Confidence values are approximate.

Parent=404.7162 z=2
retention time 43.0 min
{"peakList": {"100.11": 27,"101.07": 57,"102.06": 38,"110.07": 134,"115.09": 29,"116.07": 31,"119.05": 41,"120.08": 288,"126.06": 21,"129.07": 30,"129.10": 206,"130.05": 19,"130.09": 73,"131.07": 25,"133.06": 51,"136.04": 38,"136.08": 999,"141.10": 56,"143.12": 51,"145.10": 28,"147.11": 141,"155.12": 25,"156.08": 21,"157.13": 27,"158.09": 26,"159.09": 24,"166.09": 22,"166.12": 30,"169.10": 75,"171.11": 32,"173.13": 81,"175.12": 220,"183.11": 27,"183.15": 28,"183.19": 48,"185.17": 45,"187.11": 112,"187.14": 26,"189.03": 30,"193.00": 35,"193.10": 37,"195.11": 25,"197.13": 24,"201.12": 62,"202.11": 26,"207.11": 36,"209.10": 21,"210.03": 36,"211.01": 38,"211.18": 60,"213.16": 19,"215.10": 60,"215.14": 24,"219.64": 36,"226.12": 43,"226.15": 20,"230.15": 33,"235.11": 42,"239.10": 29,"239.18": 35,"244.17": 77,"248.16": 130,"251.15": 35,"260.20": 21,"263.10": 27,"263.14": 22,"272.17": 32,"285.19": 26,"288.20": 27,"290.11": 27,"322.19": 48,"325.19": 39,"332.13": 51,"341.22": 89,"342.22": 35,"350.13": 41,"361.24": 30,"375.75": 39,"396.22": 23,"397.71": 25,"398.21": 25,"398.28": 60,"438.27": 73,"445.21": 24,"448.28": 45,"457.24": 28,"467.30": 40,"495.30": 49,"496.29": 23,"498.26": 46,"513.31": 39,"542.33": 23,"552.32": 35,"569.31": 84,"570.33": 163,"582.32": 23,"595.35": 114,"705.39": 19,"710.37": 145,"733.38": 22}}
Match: KGVLDGYG
ID confidence: low, 55%
Observed mass: 807.418 Da
Labelled peaks: 136.08 is immonium Y; 169.10 is b2-NH3; 239.10 is y2; 285.19 is b3; 398.28 is b4; 495.30 is b5-H2O; 513.31 is b5; 542.33 is a6; 552.32 is b6-H2O; 570.33 is b6; 705.39 is a7; 733.38 is b7

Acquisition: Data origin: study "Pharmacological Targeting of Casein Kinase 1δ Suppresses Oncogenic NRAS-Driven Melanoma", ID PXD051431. Sample origin: Homo sapiens. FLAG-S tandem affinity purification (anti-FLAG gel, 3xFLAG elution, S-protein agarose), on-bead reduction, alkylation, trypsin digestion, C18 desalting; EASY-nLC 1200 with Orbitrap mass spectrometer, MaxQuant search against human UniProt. Conditions of this sample: strain: SK-MEL-103; material: cells; treatment: bait: empty vector (FLAG-S); extract: tandem affinity purification (anti-FLAG then S-protein). Digestion protease: trypsin. The instrument was Q Exactive, and the fragmentation method was HCD.